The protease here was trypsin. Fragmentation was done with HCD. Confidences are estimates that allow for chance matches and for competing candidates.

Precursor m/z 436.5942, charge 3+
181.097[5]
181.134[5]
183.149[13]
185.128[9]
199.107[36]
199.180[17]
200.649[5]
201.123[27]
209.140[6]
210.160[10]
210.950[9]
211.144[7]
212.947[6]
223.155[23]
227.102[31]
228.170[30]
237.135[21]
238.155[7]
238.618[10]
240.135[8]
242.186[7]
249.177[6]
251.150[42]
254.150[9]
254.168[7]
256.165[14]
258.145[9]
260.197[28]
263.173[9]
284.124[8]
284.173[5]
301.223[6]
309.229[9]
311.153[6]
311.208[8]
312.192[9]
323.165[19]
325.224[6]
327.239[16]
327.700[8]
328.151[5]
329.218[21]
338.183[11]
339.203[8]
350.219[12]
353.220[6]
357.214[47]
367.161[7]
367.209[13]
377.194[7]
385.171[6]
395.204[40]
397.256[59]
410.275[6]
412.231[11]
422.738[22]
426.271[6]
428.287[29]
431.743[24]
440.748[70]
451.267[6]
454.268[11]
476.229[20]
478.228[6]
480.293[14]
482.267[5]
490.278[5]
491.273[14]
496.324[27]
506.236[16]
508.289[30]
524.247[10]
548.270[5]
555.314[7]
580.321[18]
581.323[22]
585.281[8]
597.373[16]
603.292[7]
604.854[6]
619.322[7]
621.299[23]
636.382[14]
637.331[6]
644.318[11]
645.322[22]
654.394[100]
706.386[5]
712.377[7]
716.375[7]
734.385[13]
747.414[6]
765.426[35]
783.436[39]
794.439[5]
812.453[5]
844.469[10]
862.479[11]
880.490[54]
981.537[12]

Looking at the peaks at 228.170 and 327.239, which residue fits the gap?
The spacing comes out at 99.069. That corresponds to valine (V), residue mass 99.068.

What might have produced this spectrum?
  VKVTPEGTVHIK | almost certain

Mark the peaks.
260.197 -> y2; 397.256 -> y3; 496.324 -> y4; 597.373 -> y5; 783.436 -> y7; 880.490 -> y8; 440.748 -> y8++; 981.537 -> y9; 491.273 -> y9++; 604.854 -> y11++; 228.170 -> b2; 327.239 -> b3; 428.287 -> b4; 263.173 -> b5++; 812.453 -> b8; 242.186 -> y2-H2O; 765.426 -> y7-H2O; 862.479 -> y8-H2O; 431.743 -> y8-H2O++; 482.267 -> y9-H2O++; 210.160 -> b2-H2O; 211.144 -> b2-NH3; 309.229 -> b3-H2O; 410.275 -> b4-H2O; 254.168 -> b5-H2O++; 794.439 -> b8-H2O; 181.097 -> int(TP-H2O); 199.107 -> int(TP); 201.123 -> int(VT); 209.140 -> int(VH-CO); 223.155 -> int(HI-CO); 227.102 -> int(PE); 237.135 -> int(VH); 240.135 -> int(GTV-H2O); 251.150 -> int(HI); 258.145 -> int(GTV); 284.124 -> int(PEG); 311.208 -> int(KVT-H2O); 328.151 -> int(TPE); 329.218 -> int(KVT); 338.183 -> int(TVH); 350.219 -> int(VHI); 385.171 -> int(TPEG); 395.204 -> int(GTVH); 426.271 -> int(KVTP); 451.267 -> int(TVHI); 621.299 -> int(PEGTVH)

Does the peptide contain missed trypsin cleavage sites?
The enzyme failed to cut after K2, giving a count of 1.

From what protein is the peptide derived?
Small ribosomal subunit protein uS11 (rpsK, Q8KAJ6), residues 11 to 22.

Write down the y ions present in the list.
y2, y3, y4, y5, y7, y8, y9 and y11.

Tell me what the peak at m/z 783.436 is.
The ion observed at m/z 783.436 is y7. It represents the last 7 residues (EGTVHIK), charge 1+.